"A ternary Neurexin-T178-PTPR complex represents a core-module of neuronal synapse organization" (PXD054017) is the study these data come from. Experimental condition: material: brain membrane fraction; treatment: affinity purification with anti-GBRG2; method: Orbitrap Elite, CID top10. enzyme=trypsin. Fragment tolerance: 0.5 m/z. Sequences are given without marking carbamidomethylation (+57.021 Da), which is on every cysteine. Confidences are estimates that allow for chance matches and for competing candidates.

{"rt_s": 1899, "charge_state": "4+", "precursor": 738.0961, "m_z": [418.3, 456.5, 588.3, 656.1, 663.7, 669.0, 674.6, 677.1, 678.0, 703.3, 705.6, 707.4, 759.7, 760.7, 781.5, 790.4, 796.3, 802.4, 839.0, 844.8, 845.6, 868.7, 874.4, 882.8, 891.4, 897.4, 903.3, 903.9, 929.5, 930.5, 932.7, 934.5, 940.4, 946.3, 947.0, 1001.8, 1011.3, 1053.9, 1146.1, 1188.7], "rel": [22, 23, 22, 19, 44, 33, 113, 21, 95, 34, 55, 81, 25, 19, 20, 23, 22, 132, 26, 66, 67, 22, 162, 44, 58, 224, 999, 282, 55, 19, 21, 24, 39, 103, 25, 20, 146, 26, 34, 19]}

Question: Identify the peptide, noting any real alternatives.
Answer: LESSEQRVPCSTSYHSSGLHSSDGITK
Certainty: near certain, 99%

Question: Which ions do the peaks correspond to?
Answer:
903.3  y25 3+
897.4  y25-H2O 3+
874.4  y24 3+
1011.3  y19 2+
802.4  y22 3+ or a7
674.6  b6 or y19 3+
946.3  y26 3+
707.4  y7
929.5  b8
663.7  y13 2+
882.8  y17 2+
418.3  y4
1188.7  y12
930.5  b8 isotope